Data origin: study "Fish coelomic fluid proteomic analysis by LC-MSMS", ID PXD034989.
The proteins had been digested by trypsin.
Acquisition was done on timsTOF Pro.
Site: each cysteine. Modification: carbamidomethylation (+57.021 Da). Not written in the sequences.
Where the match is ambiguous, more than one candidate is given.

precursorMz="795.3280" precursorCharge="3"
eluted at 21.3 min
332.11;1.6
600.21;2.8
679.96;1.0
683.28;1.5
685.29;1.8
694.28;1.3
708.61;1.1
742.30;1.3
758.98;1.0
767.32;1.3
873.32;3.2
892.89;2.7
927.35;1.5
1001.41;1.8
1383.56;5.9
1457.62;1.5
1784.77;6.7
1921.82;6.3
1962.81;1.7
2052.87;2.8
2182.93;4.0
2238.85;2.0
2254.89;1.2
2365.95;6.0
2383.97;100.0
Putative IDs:
  SDEMHCLKPMEVCAHHCDK - 90%
Chemical formula: C95H150N30O32S5
Monoisotopic mass: 2382.9636 Da
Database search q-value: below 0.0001
Protein: Prolow-density lipoprotein receptor-related protein 1 isoform X1 (LOC106580049, A0A1S3NKZ3)
Position in protein: 243-261
Observed mass: 2382.962 Da
Stretches of unproven order: S1-E3, C6-L7, P9-V12, A14-H16, C17-K19
Fragment assignments:
| m/z | ion |
|---|---|
| 767.32 | y6 |
| 927.35 | y7 |
| 1383.56 | y11 |
| 1784.77 | y14 |
| 892.89 | y14++ |
| 1921.82 | y15 |
| 2052.87 | y16 |
| 332.11 | b3 |
| 600.21 | b5 |
| 873.32 | b7 |
| 1001.41 | b8 |
| 1457.62 | b12 |
| 1962.81 | b16 |
| 683.28 | y11-H2O++ |
| 2383.97 | precursor |